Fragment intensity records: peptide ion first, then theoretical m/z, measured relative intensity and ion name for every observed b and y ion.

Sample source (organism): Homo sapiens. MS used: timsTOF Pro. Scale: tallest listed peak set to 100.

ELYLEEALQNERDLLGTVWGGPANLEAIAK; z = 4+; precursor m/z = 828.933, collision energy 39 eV
m=858.926 i=100 "b14++"
m=912.996 i=92 "y18++"
m=463.769 i=88 "y9++"
m=243.134 i=77 "b2"
m=492.280 i=73 "y10++"
m=644.398 i=68 "y6"
m=531.314 i=65 "y5"
m=613.830 i=65 "y12++"
m=961.488 i=62 "b8"
m=1040.573 i=59 "y11"
m=983.552 i=58 "y10"
m=829.478 i=56 "y8"
m=777.367 i=51 "b6"
m=926.531 i=50 "y9"
m=758.441 i=50 "y7"
m=915.468 i=50 "b15++"
m=1226.653 i=49 "y12"
m=406.197 i=40 "b3"

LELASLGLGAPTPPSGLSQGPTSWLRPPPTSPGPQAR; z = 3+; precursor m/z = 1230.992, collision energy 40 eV
m=925.535 i=100 "b10"
m=854.498 i=98 "b9"
m=1104.580 i=86 "y11"
m=910.474 i=70 "y9"
m=514.287 i=67 "b5"
m=797.477 i=66 "b8"
m=1383.720 i=62 "y27++"
m=1123.636 i=44 "b12"
m=712.374 i=37 "y7"
m=1447.749 i=9 "y29++"

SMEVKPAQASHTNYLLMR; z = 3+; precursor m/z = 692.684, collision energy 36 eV
m=634.309 i=100 "b12++"
m=419.243 i=82 "y3"
m=702.856 i=81 "y12++"
m=348.122 i=77 "b3"
m=751.383 i=66 "y13++"
m=743.376 i=56 "b7"
m=583.785 i=56 "b11++"
m=815.430 i=51 "y14++"
m=942.471 i=47 "b9"
m=447.191 i=46 "b4"
m=532.328 i=44 "y4"
m=910.482 i=40 "y7"
m=1029.503 i=40 "b10"
m=695.391 i=38 "y5"
m=809.434 i=22 "y6"
m=871.434 i=12 "b8"
m=1134.572 i=6 "y9"

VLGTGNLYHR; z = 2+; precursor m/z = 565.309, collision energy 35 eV
m=917.459 i=100 "y8"
m=702.368 i=92 "y5"
m=759.390 i=78 "y6"
m=1030.543 i=49 "y9"
m=860.437 i=37 "y7"
m=588.325 i=33 "y4"
m=475.241 i=27 "y3"

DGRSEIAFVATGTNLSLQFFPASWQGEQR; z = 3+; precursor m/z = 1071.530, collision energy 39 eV
m=303.178 i=100 "y2"
m=529.754 i=88 "y9++"
m=603.289 i=84 "y10++"
m=1046.526 i=83 "b10"
m=1162.089 i=79 "b22++"
m=766.889 i=78 "b15++"
m=1004.997 i=74 "y17++"
m=810.405 i=67 "b16++"
m=1298.645 i=61 "b24++"
m=797.394 i=61 "y13++"
m=1078.045 i=61 "b20++"
m=1147.574 i=57 "b11"
m=617.300 i=56 "y5"
m=1058.501 i=56 "y9"
m=1204.596 i=56 "b12"
m=1004.510 i=55 "b19++"
m=1362.674 i=55 "b25++"
m=676.823 i=49 "y11++"
m=930.976 i=44 "b18++"
m=1033.508 i=43 "y18++"
m=1119.551 i=41 "y20++"
m=489.242 i=40 "y4"
m=890.411 i=37 "y7"
m=1480.697 i=36 "y12"
m=876.421 i=34 "b8"
m=803.379 i=32 "y6"
m=1205.570 i=29 "y10"
m=975.489 i=16 "b9"
m=954.474 i=6 "y16++"

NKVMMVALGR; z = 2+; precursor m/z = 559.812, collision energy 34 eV
m=515.330 i=100 "y5"
m=777.411 i=50 "y7"
m=342.214 i=42 "b3"
m=646.370 i=40 "y6"
m=416.262 i=35 "y4"
m=703.363 i=35 "b6"
m=876.479 i=26 "y8"
m=243.145 i=25 "b2"
m=473.254 i=22 "b4"
m=1004.574 i=15 "y9"
m=345.224 i=4 "y3"
m=774.400 i=3 "b7"

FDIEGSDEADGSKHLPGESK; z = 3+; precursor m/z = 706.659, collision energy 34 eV
m=807.374 i=100 "y16++"
m=985.951 i=77 "y19++"
m=677.833 i=64 "y13++"
m=263.103 i=62 "b2"
m=376.187 i=61 "b3"
m=613.312 i=60 "y12++"
m=735.347 i=56 "y14++"
m=577.794 i=52 "y11++"
m=942.916 i=52 "b18++"
m=986.432 i=48 "b19++"
m=778.863 i=43 "y15++"
m=871.895 i=42 "y17++"
m=928.437 i=39 "y18++"
m=505.229 i=38 "b4"
m=630.346 i=38 "y6"
m=1154.580 i=35 "y11"
m=517.262 i=35 "y5"
m=767.405 i=30 "y7"
m=764.310 i=27 "b7"
m=420.209 i=21 "y4"
m=1039.553 i=13 "y10"
m=1225.617 i=5 "y12"

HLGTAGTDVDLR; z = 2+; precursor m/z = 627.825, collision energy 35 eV
m=1004.501 i=100 "y10"
m=251.150 i=54 "b2"
m=753.353 i=51 "b8"
m=308.172 i=39 "b3"
m=288.203 i=38 "y2"
m=403.230 i=38 "y3"
m=480.257 i=37 "b5"
m=617.325 i=33 "y5"
m=718.373 i=32 "y6"
m=1117.585 i=31 "y11"
m=846.432 i=30 "y8"
m=502.298 i=26 "y4"
m=947.479 i=25 "y9"
m=409.219 i=22 "b4"
m=967.448 i=15 "b10"
m=775.394 i=11 "y7"

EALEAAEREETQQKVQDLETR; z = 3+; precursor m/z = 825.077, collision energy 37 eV
m=714.330 i=100 "b7"
m=276.167 i=98 "y2"
m=856.926 i=79 "b15++"
m=443.214 i=77 "b4"
m=870.432 i=77 "b8"
m=1080.530 i=66 "y18++"
m=673.357 i=63 "y11++"
m=860.447 i=62 "y7"
m=761.379 i=60 "y6"
m=737.878 i=56 "y12++"
m=1016.009 i=50 "y17++"
m=988.542 i=49 "y8"
m=880.450 i=42 "y14++"
m=1099.532 i=37 "b19++"
m=1116.601 i=29 "y9"
m=1128.517 i=27 "b10"

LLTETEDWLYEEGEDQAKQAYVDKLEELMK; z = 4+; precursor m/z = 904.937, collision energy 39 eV
m=227.175 i=100 "b2"
m=520.280 i=92 "y4"
m=391.237 i=91 "y3"
m=503.268 i=78 "y8++"
m=733.882 i=65 "y12++"
m=1112.544 i=65 "y19++"
m=1177.065 i=62 "y20++"
m=802.383 i=59 "b7"
m=1306.606 i=59 "b22++"
m=1315.139 i=59 "y22++"
m=649.323 i=52 "y5"
m=328.223 i=51 "b3"
m=1258.597 i=41 "y21++"
m=988.462 i=40 "b8"
m=1005.529 i=40 "y8"
m=1048.022 i=38 "y18++"
m=890.502 i=19 "y7"
m=762.407 i=18 "y6"

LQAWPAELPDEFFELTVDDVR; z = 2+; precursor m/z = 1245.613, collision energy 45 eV
m=313.187 i=100 "b3"
m=1240.621 i=90 "y10"
m=499.266 i=81 "b4"
m=909.483 i=78 "b8"
m=667.356 i=50 "b6"
m=796.399 i=50 "b7"
m=946.484 i=47 "y8"
m=704.357 i=32 "y6"
m=596.319 i=29 "b5"
m=603.310 i=28 "y5"
m=1581.743 i=24 "y13"
m=389.214 i=11 "y3"

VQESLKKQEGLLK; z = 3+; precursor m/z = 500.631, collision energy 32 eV
m=815.499 i=100 "y7"
m=572.358 i=85 "y10++"
m=685.388 i=72 "b6"
m=700.909 i=67 "y12++"
m=636.880 i=60 "y11++"
m=472.300 i=57 "y8++"
m=260.197 i=51 "y2"
m=430.302 i=51 "y4"
m=528.842 i=51 "y9++"
m=1056.678 i=45 "y9"
m=444.209 i=41 "b4"
m=943.594 i=41 "y8"
m=687.404 i=37 "y6"
m=373.281 i=31 "y3"
m=1143.710 i=27 "y10"

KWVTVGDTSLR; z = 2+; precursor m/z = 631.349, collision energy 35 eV
m=848.447 i=100 "y8"
m=648.331 i=95 "y6"
m=591.310 i=77 "y5"
m=747.400 i=50 "y7"
m=786.414 i=41 "b7"
m=947.516 i=39 "y9"
m=887.462 i=38 "b8"
m=476.283 i=37 "y4"
m=1133.595 i=19 "y10"